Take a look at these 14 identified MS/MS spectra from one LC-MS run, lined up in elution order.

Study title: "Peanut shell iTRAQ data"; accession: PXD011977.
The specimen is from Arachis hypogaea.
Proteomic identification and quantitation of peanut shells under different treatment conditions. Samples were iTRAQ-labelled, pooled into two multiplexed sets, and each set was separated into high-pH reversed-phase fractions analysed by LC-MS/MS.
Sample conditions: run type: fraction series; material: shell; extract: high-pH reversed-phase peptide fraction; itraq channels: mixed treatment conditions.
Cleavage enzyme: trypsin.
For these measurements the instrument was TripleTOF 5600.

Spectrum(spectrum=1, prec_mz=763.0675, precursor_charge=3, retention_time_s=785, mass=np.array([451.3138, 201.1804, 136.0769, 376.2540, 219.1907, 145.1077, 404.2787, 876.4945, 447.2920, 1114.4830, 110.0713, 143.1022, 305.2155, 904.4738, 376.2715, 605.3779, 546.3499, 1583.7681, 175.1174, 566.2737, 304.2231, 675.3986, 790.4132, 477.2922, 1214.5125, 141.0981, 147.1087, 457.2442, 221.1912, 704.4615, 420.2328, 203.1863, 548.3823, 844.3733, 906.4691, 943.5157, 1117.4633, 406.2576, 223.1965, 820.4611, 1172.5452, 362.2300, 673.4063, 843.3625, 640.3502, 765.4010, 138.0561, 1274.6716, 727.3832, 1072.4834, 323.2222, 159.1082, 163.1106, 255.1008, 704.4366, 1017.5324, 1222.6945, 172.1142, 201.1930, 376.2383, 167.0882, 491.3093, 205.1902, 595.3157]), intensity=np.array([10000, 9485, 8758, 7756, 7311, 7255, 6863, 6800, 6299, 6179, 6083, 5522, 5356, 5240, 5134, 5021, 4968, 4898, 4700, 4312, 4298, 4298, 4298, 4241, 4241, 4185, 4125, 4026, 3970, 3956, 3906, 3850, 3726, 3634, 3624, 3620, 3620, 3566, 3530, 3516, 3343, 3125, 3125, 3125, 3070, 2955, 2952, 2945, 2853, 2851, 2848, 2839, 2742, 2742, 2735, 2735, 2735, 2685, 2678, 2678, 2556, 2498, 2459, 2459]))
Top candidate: [iTRAQ8plex]-AAVEDNLAEGHGDVGPK[iTRAQ8plex]
Probability correct: 99%
Monoisotopic mass: 2286.2065 Da; Backbone bonds with an ion: 11 of 16
Assignments: 451.3138 y1, 704.4615 y4, 876.4945 y6, 376.2540 b1, 447.2920 b2, 546.3499 b3, 675.3986 b4, 790.4132 b5, 904.4738 b6, 1017.5324 b7, 1274.6716 b10, 1583.7681 b13, 110.0713 imm. H, 305.2155 tag ion

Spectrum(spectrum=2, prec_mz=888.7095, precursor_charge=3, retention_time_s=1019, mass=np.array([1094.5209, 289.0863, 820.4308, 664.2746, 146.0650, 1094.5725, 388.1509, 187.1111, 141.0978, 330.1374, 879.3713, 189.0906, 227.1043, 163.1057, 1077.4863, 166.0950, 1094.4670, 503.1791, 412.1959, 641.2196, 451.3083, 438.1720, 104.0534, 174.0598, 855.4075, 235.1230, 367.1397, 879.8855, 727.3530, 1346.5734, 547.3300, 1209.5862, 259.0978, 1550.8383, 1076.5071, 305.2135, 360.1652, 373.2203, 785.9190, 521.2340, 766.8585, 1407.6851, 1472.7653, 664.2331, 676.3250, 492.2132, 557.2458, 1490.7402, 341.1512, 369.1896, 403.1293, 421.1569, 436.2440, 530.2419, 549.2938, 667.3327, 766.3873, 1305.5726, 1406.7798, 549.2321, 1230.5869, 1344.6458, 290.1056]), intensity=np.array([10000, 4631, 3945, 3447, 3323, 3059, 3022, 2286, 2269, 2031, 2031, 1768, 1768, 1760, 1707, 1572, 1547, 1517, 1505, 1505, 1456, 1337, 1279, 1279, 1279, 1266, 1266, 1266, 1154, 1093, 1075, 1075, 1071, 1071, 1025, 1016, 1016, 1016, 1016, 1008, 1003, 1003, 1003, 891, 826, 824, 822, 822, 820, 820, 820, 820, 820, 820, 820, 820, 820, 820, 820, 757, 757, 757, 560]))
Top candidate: [Acetyl]-MDVDSSMVPEANHDPAAQNHTAER
Probability correct: 90%
Monoisotopic mass: 2663.1340 Da; Backbone bonds with an ion: 7 of 23
Assignments: 727.3530 y6, 855.4075 y7, 1094.5209 y10, 174.0598 b1, 289.0863 b2, 388.1509 b3, 503.1791 b4, 1076.5071 y10-H2O, 1077.4863 y10-NH3, 146.0650 a1, 360.1652 a3, 438.1720 int. ANHD, 104.0534 imm. M

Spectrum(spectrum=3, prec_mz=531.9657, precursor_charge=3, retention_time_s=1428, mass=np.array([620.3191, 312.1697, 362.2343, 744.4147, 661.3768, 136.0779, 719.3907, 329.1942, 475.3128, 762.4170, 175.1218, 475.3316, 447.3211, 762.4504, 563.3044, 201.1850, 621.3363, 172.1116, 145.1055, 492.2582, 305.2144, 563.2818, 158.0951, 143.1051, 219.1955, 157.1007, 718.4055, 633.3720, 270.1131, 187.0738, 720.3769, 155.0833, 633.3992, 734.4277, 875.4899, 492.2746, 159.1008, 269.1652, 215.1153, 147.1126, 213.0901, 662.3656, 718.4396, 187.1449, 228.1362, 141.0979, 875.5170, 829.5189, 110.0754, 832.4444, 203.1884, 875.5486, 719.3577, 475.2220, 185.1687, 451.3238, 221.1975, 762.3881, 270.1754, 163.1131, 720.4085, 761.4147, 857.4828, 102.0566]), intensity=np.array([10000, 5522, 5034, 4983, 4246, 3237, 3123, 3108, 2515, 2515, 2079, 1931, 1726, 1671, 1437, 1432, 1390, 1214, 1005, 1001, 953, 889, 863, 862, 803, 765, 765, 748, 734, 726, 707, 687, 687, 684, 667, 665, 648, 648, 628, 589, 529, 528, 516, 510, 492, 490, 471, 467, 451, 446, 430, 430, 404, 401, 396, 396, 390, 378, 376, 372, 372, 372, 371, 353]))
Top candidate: [iTRAQ8plex]-GLGETLVGAYPGR
Probability correct: 99%
Monoisotopic mass: 1592.8829 Da; Backbone bonds with an ion: 10 of 12; Taxon: Arachis hypogaea
Assignments: 175.1218 y1, 329.1942 y3, 492.2582 y4, 563.3044 y5, 620.3191 y6, 719.3907 y7, 362.2343 b1, 475.3128 b2, 661.3768 b4, 762.4170 b5, 875.5170 b6, 158.0951 y1-NH3, 215.1153 y2-NH3, 312.1697 y3-NH3, 475.2220 y4-NH3, 744.4147 b5-H2O, 447.3211 a2, 155.0833 int. PG, 187.0738 int. GE, 228.1362 int. VGA, 102.0566 imm. E, 136.0779 imm. Y, 305.2144 tag ion

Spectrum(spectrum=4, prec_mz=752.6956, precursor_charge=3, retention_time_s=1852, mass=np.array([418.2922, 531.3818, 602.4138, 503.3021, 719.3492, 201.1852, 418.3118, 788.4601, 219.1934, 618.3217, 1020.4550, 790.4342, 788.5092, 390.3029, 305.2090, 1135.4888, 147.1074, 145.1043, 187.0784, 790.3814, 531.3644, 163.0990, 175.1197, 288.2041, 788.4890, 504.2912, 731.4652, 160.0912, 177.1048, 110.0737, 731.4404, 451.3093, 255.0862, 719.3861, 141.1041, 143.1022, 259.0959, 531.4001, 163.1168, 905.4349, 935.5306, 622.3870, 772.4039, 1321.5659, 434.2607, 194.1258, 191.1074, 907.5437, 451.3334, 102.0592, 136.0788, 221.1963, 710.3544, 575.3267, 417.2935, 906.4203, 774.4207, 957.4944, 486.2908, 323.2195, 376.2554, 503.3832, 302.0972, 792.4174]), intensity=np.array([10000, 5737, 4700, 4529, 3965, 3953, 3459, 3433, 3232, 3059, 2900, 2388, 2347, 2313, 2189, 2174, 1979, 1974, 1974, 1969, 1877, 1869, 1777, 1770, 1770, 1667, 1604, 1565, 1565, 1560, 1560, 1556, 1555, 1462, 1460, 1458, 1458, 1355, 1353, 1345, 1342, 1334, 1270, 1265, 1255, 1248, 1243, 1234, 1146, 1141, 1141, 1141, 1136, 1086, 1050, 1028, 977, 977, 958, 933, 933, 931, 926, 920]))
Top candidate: [iTRAQ8plex]-LIAEGFGEDDDATDSQLR
Probability correct: 99%
Monoisotopic mass: 2255.0860 Da; Backbone bonds with an ion: 13 of 17; Taxon: Arachis hypogaea
Assignments: 175.1197 y1, 288.2041 y2, 503.3021 y4, 618.3217 y5, 905.4349 y8, 1020.4550 y9, 1135.4888 y10, 1321.5659 y12, 418.2922 b1, 531.3818 b2, 602.4138 b3, 731.4652 b4, 788.4890 b5, 772.4039 y7-H2O, 390.3029 a1, 503.3832 a2, 302.0972 int. GED

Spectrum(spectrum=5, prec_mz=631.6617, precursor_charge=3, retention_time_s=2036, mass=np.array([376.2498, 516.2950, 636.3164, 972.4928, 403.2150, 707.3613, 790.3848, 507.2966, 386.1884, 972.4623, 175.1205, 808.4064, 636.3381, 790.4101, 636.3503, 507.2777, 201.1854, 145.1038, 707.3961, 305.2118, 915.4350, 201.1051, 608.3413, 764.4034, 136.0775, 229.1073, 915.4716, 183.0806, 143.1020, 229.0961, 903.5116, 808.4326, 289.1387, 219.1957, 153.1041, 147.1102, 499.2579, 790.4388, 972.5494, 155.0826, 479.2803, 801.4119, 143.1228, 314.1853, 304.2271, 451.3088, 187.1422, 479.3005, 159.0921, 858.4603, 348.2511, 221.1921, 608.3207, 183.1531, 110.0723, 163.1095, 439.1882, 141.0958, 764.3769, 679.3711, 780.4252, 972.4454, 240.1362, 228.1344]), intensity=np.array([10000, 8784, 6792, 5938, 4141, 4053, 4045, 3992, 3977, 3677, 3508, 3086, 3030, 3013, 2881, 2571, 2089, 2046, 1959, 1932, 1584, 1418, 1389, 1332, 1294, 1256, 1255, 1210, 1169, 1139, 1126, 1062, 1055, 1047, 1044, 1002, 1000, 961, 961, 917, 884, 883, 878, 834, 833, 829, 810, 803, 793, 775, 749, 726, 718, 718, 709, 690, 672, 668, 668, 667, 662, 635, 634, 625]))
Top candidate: [iTRAQ8plex]-AMEATIGGGGLDLPMR
Probability correct: 99%
Monoisotopic mass: 1891.9803 Da; Backbone bonds with an ion: 11 of 15
Assignments: 175.1205 y1, 403.2150 y3, 516.2950 y4, 858.4603 y8, 915.4716 y9, 972.4928 y10, 376.2498 b1, 507.2966 b2, 636.3381 b3, 707.3613 b4, 808.4064 b5, 386.1884 y3-NH3, 790.4101 b5-H2O, 348.2511 a1, 479.3005 a2, 608.3413 a3, 679.3711 a4, 780.4252 a5, 228.1344 int. IGG, 305.2118 tag ion

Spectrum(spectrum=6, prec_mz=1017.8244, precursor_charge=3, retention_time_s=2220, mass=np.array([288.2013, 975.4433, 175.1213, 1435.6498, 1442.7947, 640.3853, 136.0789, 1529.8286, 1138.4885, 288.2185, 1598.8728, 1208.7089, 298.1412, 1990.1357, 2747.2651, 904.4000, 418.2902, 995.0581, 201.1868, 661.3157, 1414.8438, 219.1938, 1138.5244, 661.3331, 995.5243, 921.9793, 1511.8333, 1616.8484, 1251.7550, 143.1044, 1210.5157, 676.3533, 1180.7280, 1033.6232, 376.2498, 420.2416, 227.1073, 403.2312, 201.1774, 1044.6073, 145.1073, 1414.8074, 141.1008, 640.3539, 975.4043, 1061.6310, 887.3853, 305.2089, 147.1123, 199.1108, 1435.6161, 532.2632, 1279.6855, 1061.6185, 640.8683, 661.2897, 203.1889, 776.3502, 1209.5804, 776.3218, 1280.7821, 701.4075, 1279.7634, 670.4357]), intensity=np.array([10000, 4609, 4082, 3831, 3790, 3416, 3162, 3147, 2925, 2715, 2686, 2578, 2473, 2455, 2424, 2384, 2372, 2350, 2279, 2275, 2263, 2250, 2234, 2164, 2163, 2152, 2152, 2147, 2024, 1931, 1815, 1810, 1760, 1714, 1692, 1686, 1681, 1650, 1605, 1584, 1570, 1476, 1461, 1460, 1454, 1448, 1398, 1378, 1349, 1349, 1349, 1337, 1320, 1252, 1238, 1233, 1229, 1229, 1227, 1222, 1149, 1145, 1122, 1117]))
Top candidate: [iTRAQ8plex]-LLRPGGYFAYSSPEAYAQDEEDLR
Probability correct: 99%
Monoisotopic mass: 3050.4928 Da; Backbone bonds with an ion: 17 of 23
Assignments: 175.1213 y1, 288.2013 y2, 403.2312 y3, 532.2632 y4, 661.3157 y5, 776.3502 y6, 904.4000 y7, 975.4433 y8, 1138.4885 y9, 1435.6498 y12, 418.2902 b1, 1061.6310 b7, 1208.7089 b8, 1279.7634 b9, 640.3853 b9(2+), 1442.7947 b10, 1529.8286 b11, 1616.8484 b12, 921.9793 b14(2+), 887.3853 y7-NH3, 661.2897 y11-NH3(2+), 1044.6073 b7-NH3, 1511.8333 b11-H2O, 1598.8728 b12-H2O, 2747.2651 b22-NH3, 1251.7550 a9, 1414.8074 a10, 298.1412 int. PEA

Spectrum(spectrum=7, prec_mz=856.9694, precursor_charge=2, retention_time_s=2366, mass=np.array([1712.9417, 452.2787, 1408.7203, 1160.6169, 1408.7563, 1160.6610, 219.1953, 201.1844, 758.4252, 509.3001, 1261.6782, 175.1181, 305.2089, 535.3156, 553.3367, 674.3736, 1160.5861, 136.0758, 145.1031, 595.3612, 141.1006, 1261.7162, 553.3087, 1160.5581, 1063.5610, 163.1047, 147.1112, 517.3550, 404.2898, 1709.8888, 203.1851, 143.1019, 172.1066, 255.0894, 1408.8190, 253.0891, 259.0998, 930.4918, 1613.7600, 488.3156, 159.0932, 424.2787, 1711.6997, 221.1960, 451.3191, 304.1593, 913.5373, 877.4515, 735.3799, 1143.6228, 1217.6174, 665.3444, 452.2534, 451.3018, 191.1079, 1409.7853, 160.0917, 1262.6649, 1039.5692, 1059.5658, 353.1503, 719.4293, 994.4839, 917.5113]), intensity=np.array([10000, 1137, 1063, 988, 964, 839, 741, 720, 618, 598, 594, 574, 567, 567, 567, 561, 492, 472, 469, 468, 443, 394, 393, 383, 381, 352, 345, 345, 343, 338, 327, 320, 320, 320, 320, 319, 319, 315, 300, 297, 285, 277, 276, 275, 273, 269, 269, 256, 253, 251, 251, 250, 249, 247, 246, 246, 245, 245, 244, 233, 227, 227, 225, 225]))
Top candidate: [iTRAQ8plex]-FTPFIEGETVIR
Probability correct: 99%
Monoisotopic mass: 1711.9452 Da; Backbone bonds with an ion: 6 of 11
Assignments: 175.1181 y1, 488.3156 y4, 674.3736 y6, 1063.5610 y9, 1160.6169 y10, 1261.6782 y11, 452.2787 b1, 553.3367 b2, 1039.5692 b6, 1143.6228 y10-NH3, 535.3156 b2-H2O, 424.2787 a1, 1712.9417 p, 305.2089 tag ion

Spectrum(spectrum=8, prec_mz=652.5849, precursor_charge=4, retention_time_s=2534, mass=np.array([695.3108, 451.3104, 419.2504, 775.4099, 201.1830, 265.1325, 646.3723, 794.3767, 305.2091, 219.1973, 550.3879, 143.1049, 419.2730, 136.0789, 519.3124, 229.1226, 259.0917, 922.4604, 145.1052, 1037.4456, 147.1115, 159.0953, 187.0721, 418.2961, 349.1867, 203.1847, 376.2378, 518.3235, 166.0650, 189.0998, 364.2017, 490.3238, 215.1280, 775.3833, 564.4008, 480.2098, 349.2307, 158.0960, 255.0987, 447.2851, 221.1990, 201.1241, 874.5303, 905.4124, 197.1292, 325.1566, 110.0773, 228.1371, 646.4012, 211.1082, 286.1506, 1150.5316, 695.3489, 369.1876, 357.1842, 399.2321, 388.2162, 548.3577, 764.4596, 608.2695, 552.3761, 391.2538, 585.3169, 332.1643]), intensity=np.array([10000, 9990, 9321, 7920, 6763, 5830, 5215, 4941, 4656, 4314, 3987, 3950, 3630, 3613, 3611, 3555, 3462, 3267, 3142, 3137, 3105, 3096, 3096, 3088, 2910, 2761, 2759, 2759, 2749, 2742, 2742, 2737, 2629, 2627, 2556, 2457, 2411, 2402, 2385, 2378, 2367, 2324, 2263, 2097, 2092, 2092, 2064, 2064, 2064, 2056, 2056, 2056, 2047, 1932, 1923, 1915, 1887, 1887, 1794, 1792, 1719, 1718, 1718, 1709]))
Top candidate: [iTRAQ8plex]-NVQEVLGVGEQLDQVSQMSSR
Probability correct: 90%
Monoisotopic mass: 2606.3277 Da; Backbone bonds with an ion: 11 of 20
Assignments: 349.1867 y3, 480.2098 y4, 608.2695 y5, 695.3108 y6, 794.3767 y7, 1037.4456 y9, 1150.5316 y10, 419.2504 b1, 518.3235 b2, 646.3723 b3, 775.4099 b4, 905.4124 y8-NH3, 391.2538 a1, 490.3238 a2, 305.2091 tag ion

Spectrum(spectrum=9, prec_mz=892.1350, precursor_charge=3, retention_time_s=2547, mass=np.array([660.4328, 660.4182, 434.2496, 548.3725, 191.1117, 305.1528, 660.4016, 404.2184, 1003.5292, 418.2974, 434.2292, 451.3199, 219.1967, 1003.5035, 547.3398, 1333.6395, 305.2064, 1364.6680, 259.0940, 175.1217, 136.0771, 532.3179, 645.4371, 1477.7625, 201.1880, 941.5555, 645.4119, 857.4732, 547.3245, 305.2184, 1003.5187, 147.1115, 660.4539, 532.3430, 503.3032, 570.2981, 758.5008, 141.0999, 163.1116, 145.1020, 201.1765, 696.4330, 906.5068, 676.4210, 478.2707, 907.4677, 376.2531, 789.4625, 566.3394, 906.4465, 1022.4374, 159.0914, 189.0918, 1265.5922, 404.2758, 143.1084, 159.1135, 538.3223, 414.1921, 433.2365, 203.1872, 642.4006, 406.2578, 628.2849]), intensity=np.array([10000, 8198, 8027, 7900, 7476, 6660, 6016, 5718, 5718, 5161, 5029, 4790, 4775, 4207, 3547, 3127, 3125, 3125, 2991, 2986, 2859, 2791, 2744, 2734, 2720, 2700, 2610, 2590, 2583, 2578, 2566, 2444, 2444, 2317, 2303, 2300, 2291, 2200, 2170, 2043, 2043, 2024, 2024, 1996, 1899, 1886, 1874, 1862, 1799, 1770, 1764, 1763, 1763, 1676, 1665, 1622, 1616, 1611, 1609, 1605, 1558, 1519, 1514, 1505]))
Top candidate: [iTRAQ8plex]-EILPPSLTSVSDQPPLFDGTTR
Probability correct: 90%
Monoisotopic mass: 2673.4168 Da; Backbone bonds with an ion: 8 of 21; Taxon: Arachis hypogaea
Assignments: 175.1217 y1, 434.2292 y4, 1003.5187 y9, 1333.6395 y12, 434.2496 b1, 547.3398 b2, 660.4182 b3, 941.5555 b6, 642.4006 b3-H2O, 406.2578 a1

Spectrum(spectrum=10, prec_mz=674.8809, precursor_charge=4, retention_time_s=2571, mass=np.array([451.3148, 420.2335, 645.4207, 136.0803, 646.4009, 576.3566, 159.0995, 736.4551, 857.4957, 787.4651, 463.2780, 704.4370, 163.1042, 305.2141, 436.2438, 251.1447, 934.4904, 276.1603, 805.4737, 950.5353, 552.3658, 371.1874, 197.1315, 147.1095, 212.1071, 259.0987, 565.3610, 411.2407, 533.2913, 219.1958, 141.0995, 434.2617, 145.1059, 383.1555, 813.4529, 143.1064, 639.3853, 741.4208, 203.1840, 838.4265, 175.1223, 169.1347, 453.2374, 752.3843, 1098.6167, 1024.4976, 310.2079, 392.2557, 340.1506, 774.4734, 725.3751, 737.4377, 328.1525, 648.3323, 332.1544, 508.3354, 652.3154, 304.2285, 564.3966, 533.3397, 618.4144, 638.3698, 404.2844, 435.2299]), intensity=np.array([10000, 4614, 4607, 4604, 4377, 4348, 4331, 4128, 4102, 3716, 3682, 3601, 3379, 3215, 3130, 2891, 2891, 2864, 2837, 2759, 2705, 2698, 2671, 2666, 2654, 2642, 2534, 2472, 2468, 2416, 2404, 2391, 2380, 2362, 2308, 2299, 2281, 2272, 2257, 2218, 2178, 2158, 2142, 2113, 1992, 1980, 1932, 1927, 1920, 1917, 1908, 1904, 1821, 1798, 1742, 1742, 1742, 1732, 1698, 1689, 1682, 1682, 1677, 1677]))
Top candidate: [iTRAQ8plex]-SALQTEPVIEQVFLTPSTK[iTRAQ8plex]
Probability correct: 90%
Monoisotopic mass: 2695.5258 Da; Backbone bonds with an ion: 8 of 18
Assignments: 451.3148 y1, 552.3658 y2, 639.3853 y3, 736.4551 y4, 463.2780 b2, 576.3566 b3, 704.4370 b4, 805.4737 b5, 787.4651 b5-H2O, 305.2141 tag ion

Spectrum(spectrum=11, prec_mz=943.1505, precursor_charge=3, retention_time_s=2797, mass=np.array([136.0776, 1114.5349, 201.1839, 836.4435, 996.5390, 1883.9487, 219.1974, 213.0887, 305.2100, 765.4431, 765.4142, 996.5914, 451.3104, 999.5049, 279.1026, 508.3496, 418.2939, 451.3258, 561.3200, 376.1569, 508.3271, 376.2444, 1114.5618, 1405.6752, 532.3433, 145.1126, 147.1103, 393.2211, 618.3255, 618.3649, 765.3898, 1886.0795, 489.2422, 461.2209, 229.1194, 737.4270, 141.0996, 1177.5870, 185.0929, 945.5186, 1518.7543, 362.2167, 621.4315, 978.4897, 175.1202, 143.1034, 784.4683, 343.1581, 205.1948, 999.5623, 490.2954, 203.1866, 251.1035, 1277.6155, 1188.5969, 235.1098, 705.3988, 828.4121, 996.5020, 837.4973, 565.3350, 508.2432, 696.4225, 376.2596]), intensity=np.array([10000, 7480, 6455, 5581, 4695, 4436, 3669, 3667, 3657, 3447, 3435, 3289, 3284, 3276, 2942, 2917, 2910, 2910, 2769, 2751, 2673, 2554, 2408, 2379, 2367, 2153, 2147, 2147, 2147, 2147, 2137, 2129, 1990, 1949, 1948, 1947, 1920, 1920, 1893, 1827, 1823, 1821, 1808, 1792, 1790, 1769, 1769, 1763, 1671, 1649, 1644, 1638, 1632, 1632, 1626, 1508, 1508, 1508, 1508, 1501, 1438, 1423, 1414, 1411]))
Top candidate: [iTRAQ8plex]-ANAGFAYDYQLVDVPDYLGK[iTRAQ8plex]
Probability correct: 99%
Monoisotopic mass: 2826.4690 Da; Backbone bonds with an ion: 13 of 19
Assignments: 451.3258 y1, 508.3496 y2, 621.4315 y3, 996.5020 y14(2+), 376.2444 b1, 490.2954 b2, 561.3200 b3, 765.4142 b5, 836.4435 b6, 999.5049 b7, 1114.5349 b8, 1277.6155 b9, 1405.6752 b10, 1518.7543 b11, 737.4270 a5, 136.0776 imm. Y, 305.2100 tag ion

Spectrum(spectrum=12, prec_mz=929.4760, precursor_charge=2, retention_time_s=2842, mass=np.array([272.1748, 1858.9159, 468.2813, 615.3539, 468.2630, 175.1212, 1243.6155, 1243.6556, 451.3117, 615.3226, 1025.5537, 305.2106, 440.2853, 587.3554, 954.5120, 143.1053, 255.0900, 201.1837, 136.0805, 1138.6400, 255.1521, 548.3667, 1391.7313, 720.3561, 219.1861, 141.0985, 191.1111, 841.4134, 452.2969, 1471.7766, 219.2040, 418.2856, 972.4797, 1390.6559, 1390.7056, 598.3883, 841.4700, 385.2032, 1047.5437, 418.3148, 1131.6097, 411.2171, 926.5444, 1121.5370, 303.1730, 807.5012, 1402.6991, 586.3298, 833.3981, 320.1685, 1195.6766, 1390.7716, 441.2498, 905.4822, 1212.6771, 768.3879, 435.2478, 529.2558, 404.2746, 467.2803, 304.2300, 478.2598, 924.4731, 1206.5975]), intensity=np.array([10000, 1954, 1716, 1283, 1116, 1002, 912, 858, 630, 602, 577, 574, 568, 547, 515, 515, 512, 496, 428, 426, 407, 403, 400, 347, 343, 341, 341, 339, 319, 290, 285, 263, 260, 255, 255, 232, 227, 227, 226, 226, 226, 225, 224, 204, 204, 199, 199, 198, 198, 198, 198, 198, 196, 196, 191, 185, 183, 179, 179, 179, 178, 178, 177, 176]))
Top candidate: [iTRAQ8plex]-YFPELAIGFEDPR
Probability correct: 99%
Monoisotopic mass: 1856.9616 Da; Backbone bonds with an ion: 9 of 12
Assignments: 175.1212 y1, 272.1748 y2, 1243.6155 y11, 1390.7056 y12, 468.2813 b1, 615.3539 b2, 954.5120 b5, 1025.5537 b6, 1138.6400 b7, 1195.6766 b8, 1471.7766 b10, 440.2853 a1, 587.3554 a2

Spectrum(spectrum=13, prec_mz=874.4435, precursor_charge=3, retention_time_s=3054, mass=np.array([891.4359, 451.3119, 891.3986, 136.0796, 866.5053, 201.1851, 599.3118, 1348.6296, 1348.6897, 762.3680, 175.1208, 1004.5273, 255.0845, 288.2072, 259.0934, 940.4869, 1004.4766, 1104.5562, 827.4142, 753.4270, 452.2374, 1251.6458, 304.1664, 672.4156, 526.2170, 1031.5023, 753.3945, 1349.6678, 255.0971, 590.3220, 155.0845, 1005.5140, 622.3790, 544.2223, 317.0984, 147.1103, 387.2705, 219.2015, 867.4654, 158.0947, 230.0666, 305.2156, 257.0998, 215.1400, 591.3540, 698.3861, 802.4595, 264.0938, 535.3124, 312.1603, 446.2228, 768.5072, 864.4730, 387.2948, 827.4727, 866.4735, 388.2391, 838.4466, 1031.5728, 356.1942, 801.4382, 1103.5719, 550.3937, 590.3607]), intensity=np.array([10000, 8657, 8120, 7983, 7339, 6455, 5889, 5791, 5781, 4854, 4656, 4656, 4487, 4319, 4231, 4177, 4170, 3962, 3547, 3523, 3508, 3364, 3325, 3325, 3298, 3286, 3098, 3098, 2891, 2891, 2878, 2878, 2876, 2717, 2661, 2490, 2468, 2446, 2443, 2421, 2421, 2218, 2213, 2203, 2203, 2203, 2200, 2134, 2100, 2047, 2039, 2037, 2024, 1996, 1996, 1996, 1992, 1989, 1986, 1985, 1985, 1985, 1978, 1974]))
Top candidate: [iTRAQ8plex]-M[Oxidation]FYEIVVAPGYTEEGLDVLR
Probability correct: 99%
Monoisotopic mass: 2620.3401 Da; Backbone bonds with an ion: 12 of 19; Taxon: Arachis hypogaea
Assignments: 175.1208 y1, 288.2072 y2, 387.2705 y3, 672.4156 y6, 801.4382 y7, 1251.6458 y11, 1348.6897 y12, 599.3118 b2, 762.3680 b3, 891.4359 b4, 1004.5273 b5, 1103.5719 b6, 158.0947 y1-NH3, 698.3861 b3-CH4SO, 136.0796 imm. Y, 305.2156 tag ion

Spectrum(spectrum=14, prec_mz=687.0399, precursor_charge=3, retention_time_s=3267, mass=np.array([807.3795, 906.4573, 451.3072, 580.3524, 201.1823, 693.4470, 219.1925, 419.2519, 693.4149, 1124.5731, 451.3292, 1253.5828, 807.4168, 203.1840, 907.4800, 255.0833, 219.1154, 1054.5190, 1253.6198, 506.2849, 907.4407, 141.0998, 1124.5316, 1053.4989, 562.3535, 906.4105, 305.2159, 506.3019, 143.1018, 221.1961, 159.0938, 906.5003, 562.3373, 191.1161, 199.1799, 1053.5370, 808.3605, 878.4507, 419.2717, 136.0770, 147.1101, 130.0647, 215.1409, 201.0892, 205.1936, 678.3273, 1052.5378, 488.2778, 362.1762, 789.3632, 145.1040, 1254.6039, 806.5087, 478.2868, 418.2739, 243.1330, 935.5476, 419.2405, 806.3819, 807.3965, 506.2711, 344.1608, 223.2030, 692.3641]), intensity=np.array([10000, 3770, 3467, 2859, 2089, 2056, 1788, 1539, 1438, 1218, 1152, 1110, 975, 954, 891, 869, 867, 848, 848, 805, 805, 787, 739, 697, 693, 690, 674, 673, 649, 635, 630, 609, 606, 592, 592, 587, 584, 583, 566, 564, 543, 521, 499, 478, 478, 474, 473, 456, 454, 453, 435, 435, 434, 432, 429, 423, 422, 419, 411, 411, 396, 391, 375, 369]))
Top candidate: [iTRAQ8plex]-NSWDVFAEILEK[iTRAQ8plex]
Probability correct: 99%
Monoisotopic mass: 2058.1247 Da; Backbone bonds with an ion: 10 of 11
Assignments: 580.3524 y2, 693.4470 y3, 419.2519 b1, 506.2849 b2, 692.3641 b3, 807.3965 b4, 906.4573 b5, 1053.5370 b6, 1124.5731 b7, 1253.6198 b8, 562.3535 y2-H2O, 488.2778 b2-H2O, 478.2868 a2, 159.0938 imm. W